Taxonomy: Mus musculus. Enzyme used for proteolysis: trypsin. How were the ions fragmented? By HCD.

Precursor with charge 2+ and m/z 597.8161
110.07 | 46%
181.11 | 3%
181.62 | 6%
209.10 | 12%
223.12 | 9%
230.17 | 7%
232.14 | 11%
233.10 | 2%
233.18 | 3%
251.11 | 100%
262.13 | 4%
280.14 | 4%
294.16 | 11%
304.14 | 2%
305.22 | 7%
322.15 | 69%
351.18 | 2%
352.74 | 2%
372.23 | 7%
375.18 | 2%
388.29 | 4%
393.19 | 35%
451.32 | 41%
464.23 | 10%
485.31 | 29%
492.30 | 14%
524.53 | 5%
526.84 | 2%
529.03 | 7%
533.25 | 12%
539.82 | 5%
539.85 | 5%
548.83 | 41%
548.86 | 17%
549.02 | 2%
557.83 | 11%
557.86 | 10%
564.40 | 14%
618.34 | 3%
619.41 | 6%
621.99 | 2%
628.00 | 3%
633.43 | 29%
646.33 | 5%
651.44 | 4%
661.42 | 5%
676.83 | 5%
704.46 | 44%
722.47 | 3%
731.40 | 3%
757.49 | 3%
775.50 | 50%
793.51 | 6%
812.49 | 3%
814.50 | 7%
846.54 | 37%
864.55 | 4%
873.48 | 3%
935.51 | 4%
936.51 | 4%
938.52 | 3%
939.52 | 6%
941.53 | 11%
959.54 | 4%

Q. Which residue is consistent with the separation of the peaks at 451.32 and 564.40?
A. The gap is 113.08, which matches leucine or isoleucine (L/I), residue mass 113.08.

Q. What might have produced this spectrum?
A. [Acetyl]-AHAAAS[Phospho]IK[TMTpro]
Conf.: near certain
Not ruled out: none found

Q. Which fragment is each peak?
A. Imm-H 110.07, int(HA-CO) 181.11, int(HA) 209.10, a(2)+ 223.12, b(2)-H2O+ 233.10, b(2)+ 251.11, int(HAA) 280.14, a(3)+ 294.16, b(3)-H2O+ 304.14, intact tag 305.22, b(3)+ 322.15, int(HAAA) 351.18, y(4)-H3PO4++ 352.74, b(4)-H2O+ 375.18, b(4)+ 393.19, y(1)+ 451.32, b(5)+ 464.23, y(7)-H3PO4++ 492.30, b(6)-H3PO4+ 533.25, precursor-H3PO4++ 548.83, y(2)+ 564.40, y(3)-H3PO4+ 633.43, b(7)-H3PO4+ 646.33, y(4)-H3PO4+ 704.46, y(3)+ 731.40, y(5)-H3PO4+ 775.50, y(6)-H3PO4+ 846.54, y(5)+ 873.48

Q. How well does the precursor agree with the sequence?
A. m/z (calc) = 597.8138; error = +3.9 ppm.

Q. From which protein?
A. Isoform 7 of Ankyrin-2 (Ank2, Q8C8R3-7), residues 2 to 9.

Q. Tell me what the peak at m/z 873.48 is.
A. The m/z 873.48 peak is y(5)+, meaning the last 5 residues (AASIK), charge 1+.

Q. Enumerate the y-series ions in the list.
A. y1, y2, y3 and y5.